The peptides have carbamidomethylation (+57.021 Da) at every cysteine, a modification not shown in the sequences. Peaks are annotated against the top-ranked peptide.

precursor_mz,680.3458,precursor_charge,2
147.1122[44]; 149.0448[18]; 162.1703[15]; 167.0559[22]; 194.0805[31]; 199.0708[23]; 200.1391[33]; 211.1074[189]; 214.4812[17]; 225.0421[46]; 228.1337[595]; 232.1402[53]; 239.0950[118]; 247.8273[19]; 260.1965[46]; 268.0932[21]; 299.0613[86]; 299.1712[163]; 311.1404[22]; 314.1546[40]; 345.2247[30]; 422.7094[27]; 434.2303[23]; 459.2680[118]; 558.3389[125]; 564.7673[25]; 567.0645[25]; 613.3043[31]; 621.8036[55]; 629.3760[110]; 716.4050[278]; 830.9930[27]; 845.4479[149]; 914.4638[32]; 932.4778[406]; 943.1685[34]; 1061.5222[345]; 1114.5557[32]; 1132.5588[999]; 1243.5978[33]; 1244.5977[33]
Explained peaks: 232.1402 = y2 +GR, 345.2247 = y3 +I, 459.2680 = y4 +N, 558.3389 = y5 +V, 629.3760 = y6 +A, 716.4050 = y7 +S, 845.4479 = y8 +E, 932.4778 = y9 +S, 1061.5222 = y10 +E, 1132.5588 = y11 +A, 228.1337 = b2 +VQ, 299.1712 = b3 +A, 914.4638 = y9-18, 1114.5557 = y11-18, 1243.5978 = y12-17, 621.8036 = y12-18^2+, 211.1074 = b2-17, 200.1391 = a2, 1244.5977 = y12-17 M+1
Peptide: VQAESESAVNIGR, very strong, 99%
Modifications: none | Theoretical neutral mass: 1358.6790 Da | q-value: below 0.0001 | From protein: Fe-S cluster assembly protein SufD (B9G79_17375, A0A1Z3NCN2) | Protein's organism: Bdellovibrio bacteriovorus | Neutral mass: 1358.677 Da | Order not fixed by the main ion series: V1-Q2, G12-R13

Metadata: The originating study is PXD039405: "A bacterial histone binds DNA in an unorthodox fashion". Sample details: organism: Bdellovibrio bacteriovorus; material: cells; extract: whole cell extract; method: Q Exactive, HCD, 120 min gradient. The sample was digested using trypsin. Fragmentation was done with HCD.